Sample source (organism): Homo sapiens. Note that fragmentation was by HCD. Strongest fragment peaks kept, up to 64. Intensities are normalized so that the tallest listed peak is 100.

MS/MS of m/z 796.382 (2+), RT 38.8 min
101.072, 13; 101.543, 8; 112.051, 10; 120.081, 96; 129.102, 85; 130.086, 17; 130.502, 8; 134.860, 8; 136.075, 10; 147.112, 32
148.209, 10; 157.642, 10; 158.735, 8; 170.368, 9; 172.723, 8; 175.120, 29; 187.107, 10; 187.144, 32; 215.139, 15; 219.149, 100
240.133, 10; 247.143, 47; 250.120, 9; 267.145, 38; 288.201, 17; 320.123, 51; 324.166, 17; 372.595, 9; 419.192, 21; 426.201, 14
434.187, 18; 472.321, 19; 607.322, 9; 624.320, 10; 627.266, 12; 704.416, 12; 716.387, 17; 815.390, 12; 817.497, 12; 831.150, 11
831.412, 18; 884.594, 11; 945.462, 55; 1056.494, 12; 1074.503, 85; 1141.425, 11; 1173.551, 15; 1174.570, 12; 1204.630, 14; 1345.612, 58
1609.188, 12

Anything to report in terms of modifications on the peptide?
None.

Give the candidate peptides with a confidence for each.
VFGDVENDEDALLR
Assignment confidence: high, 99%

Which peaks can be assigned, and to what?
219.149 a2, 120.081 imm. F, 1074.503 y9, 1345.612 y12, 945.462 y8, 320.123 internal FGD, 247.143 b2, 175.120 y1, 419.192 b4, 472.321 y4, 831.412 y7, 716.387 y6, 288.201 y2, 1056.494 y9-H2O

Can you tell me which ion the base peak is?
The m/z 219.149 peak is a2, meaning the first 2 residues (VF), charge 1+, minus CO.

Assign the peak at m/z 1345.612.
m/z 1345.612 is identified as y12, representing the last 12 residues (GDVENDEDALLR), charge 1+.

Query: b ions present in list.
b2 and b4.